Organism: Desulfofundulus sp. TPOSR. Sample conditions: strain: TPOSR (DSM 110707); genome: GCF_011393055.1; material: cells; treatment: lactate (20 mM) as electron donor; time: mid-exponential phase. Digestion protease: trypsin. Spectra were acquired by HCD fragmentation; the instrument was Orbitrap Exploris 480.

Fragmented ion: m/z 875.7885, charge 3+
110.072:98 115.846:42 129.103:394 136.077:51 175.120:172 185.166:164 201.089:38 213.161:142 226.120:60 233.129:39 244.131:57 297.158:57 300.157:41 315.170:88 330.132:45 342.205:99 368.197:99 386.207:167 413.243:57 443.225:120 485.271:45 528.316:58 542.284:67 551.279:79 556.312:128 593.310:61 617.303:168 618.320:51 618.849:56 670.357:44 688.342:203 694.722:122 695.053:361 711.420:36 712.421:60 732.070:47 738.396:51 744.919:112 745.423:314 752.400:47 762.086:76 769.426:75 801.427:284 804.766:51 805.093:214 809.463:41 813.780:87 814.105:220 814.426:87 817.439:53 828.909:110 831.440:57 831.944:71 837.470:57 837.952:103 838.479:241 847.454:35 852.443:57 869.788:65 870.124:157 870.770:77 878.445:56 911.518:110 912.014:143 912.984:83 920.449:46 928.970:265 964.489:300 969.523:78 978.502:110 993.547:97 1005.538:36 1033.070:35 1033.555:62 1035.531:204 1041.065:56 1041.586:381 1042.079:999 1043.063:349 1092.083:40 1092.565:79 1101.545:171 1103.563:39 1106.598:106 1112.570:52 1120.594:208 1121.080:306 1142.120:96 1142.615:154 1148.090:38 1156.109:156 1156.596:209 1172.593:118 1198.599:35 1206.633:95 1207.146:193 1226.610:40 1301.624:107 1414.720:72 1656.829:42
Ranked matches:
1. ADKAGLNVTVNQLEAHYLAGGNVDR, 99%
Modified residues: none; Chemical formula: C112H181N35O38; Explained intensity: 38%; Cleavages seen: 19 of 24; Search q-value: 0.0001; Neutral mass: 2624.344 Da; Order not fixed by the main ion series: A1-K3, G21-D24
Ions assigned: 110.072 imm H, 136.077 imm Y, 175.120 y1, 297.158 b3-18, 315.170 b3, 368.197 b4-18, 386.207 b4, 443.225 b5, 485.271 b10(2+), 528.316 a6, 542.284 b11(2+), 551.279 y10(2+), 556.312 b6, 617.303 y6, 670.357 b7, 688.342 y7, 752.400 b8-17, 769.426 b8, 801.427 y8, 828.909 y15(2+), 831.440 b16(2+), 831.944 b16(2+) M+1, 869.788 precursor-18(3+), 870.124 precursor-17(3+), 878.445 y16(2+), 912.984 b17(2+), 920.449 y17-17(2+), 928.970 y17(2+), 964.489 y9, 969.523 b10, 978.502 y18(2+), 1033.555 b20(2+), 1035.531 y19(2+), 1092.083 y20(2+), 1101.545 y10, 1120.594 y21(2+), 1156.109 y22(2+), 1172.593 y11, 1301.624 y12, 1414.720 y13, 1656.829 y15